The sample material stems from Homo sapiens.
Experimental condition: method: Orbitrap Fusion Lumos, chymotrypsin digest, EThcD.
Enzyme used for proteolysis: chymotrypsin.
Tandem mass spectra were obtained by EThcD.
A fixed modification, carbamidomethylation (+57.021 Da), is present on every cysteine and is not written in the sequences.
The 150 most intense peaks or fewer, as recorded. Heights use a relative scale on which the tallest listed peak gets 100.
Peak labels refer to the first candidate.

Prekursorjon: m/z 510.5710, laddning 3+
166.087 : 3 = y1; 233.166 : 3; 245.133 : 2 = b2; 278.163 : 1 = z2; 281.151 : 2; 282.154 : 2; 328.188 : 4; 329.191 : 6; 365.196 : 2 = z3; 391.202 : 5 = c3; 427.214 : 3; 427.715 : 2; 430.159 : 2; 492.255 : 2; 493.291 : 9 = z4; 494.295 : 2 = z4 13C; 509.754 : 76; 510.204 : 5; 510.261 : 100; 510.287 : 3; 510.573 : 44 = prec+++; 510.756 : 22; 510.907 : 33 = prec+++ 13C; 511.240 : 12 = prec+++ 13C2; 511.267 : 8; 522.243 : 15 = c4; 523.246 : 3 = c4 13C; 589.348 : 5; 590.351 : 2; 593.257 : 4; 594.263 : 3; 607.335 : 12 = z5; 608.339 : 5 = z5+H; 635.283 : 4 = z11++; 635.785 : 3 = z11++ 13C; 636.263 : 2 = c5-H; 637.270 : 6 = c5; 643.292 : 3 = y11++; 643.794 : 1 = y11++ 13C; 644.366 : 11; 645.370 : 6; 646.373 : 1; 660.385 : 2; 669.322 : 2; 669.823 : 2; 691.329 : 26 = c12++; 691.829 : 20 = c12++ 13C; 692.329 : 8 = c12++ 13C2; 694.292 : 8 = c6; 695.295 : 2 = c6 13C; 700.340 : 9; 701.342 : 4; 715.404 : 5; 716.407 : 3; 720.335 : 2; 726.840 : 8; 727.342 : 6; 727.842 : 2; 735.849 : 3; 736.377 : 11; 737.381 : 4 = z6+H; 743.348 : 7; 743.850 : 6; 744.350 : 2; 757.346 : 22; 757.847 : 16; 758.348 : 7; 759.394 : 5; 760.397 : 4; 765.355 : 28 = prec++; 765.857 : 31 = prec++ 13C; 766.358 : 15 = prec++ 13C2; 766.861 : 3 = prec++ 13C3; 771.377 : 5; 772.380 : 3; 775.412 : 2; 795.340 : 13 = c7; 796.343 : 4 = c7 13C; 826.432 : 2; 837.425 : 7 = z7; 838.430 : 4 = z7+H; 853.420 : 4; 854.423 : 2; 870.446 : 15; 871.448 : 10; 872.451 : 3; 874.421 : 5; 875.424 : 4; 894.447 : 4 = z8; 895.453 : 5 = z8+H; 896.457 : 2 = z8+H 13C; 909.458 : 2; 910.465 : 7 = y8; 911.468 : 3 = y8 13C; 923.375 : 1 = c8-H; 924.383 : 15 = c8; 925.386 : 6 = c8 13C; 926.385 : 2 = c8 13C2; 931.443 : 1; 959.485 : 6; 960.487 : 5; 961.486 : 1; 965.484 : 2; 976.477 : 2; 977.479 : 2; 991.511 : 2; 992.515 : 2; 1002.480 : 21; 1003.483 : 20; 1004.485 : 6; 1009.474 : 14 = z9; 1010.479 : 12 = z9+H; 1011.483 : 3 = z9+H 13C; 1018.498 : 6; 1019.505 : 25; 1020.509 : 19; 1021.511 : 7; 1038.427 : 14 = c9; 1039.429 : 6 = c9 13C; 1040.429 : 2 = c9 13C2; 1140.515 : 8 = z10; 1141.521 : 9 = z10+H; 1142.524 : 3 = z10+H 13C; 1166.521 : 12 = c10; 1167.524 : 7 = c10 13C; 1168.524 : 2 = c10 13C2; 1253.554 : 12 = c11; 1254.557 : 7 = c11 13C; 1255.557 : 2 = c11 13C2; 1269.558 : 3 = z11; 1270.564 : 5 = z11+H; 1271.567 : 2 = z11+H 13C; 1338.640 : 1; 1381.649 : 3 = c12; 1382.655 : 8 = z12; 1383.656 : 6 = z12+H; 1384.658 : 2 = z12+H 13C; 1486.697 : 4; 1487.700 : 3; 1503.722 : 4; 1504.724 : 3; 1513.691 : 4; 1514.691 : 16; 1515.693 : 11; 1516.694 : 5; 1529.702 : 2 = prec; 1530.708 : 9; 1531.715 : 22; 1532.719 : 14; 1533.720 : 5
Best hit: MIEMDGTENKSKF
Assignment confidence: confident
Modified residues: none; Elemental formula: C64H104N16O23S2; Precursor error: +0.7 ppm; Bonds covered: 12 of 12; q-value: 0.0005; Organism: Homo sapiens; Precursor neutral mass: 1528.691 Da